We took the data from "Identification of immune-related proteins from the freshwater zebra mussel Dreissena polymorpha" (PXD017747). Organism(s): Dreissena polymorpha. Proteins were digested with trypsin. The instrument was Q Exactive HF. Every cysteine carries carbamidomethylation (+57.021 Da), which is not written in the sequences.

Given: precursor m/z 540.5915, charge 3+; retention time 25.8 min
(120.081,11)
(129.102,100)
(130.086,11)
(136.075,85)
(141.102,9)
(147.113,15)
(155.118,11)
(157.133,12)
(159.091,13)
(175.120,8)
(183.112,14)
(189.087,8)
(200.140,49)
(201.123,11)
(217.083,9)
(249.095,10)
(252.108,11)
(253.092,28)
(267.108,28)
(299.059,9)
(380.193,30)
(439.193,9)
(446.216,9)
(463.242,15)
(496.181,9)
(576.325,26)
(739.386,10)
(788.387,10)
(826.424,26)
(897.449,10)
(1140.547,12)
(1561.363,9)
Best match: NIDHNEASYICRK, 0.99
Molecular formula: C67H106N22O23S; Monoisotopic mass: 1618.7522 Da; Precursor error: +0.3 ppm; Bond coverage: 7 of 12; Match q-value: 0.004; Stretches of unproven order: N1-H4, N5-E6, C11-R12
Fragment annotation: 147.113 (y1+), 463.242 (y3+), 576.325 (y4+), 739.386 (y5+), 826.424 (y6+), 897.449 (y7+), 1140.547 (y9+), 129.102 (y1-H2O+), 130.086 (y1-NH3+), 446.216 (y3-NH3+), 200.140 (a2+), 252.108 (int(HN)), 253.092 (int(DH)), 136.075 (Y immonium)